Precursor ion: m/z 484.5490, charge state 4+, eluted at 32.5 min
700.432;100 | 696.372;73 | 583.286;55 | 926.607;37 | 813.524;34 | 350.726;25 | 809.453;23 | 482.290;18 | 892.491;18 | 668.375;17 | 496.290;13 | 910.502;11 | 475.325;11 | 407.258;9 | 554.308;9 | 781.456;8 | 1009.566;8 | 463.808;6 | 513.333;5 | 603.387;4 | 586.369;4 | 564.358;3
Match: AERPELLTVILPQSLKK [0.99]
Modified residues: none
Molecular formula: C88H155N23O25
Monoisotopic mass: 1934.1564 Da
Intensity explained: 93%
Backbone bonds with an ion: 9 of 16
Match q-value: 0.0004
Measured neutral mass: 1934.167 Da
Peaks accounted for: {"350.726": "y6++", "407.258": "y7++", "463.808": "y8++", "475.325": "y4", "496.290": "b9-H2O++", "513.333": "y9++", "583.286": "b5", "603.387": "y5", "668.375": "a6", "696.372": "b6", "700.432": "y6", "781.456": "a7", "809.453": "b7", "813.524": "y7", "892.491": "b8-H2O", "910.502": "b8", "926.607": "y8", "1009.566": "b9"}

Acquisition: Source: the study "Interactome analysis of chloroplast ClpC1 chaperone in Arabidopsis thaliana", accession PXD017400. organism=Arabidopsis thaliana. Experimental condition: material: rosette leaf, StrepTactin affinity eluate. Enzyme: trypsin. Spectra were acquired on Q Exactive.